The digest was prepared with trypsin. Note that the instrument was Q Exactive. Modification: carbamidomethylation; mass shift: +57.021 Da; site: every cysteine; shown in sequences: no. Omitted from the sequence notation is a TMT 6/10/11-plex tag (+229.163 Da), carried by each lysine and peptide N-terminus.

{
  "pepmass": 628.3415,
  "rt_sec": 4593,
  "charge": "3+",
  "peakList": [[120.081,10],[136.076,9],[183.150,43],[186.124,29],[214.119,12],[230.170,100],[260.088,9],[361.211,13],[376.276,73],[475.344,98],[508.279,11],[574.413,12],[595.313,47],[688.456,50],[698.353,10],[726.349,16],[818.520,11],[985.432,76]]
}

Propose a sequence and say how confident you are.
1. MFSMSGDPINVVK, very high

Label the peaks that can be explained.
y_1 376.276, y_2 475.344, y_3 574.413, y_4 688.456, b_1 361.211, b_2 508.279, b_3 595.313, b_4 726.349, b_7 985.432, a_4 698.353, internal NV-CO 186.124, internal NV 214.119, internal SGD 260.088, F immonium 120.081, whole tag 230.170

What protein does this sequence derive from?
Microsomal triglyceride transfer protein large subunit (mttp, A0A0R4IVV0), residues 715 to 727.

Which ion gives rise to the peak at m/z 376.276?
m/z 376.276 corresponds to y_1, i.e. the last residue (K), charge 1+.

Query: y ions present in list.
y1, y2, y3 and y4.